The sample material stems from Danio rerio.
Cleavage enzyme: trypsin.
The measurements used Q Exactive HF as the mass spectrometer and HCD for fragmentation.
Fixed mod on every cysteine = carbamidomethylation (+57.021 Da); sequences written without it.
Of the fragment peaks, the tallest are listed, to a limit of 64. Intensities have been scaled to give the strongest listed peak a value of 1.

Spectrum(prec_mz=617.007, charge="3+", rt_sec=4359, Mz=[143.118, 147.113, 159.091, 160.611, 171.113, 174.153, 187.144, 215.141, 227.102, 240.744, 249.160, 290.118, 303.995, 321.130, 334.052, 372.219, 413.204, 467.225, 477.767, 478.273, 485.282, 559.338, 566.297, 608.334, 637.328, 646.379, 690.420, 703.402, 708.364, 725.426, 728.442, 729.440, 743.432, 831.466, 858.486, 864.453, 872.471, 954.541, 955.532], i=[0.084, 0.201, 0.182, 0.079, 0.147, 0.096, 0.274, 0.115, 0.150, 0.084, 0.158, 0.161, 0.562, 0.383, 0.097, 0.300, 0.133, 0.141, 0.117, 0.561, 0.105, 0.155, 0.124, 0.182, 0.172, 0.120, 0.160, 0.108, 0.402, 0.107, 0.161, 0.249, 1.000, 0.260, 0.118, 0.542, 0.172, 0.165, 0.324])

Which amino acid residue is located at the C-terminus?
It is lysine (K).

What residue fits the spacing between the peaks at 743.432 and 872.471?
The interval measures 129.039 and matches glutamate (E), residue mass 129.043.

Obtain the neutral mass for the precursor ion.
1847.999 Da = 3 × (m/z − 1.00728).

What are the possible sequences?
TDHIVAAVGLEPSVELAK
Conf.: 99%

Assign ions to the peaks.
y1 = 147.11; y7²⁺ = 372.22; internal EPSV = 413.20; b4 = 467.23; y5 = 559.34; b5 = 566.30; b6 = 637.33; y6 = 646.38; b7 = 708.36; y7-H2O = 725.43; y7 = 743.43; b9 = 864.45; y8 = 872.47

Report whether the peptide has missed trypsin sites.
None present.

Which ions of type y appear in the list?
y1, y5, y6, y7 and y8.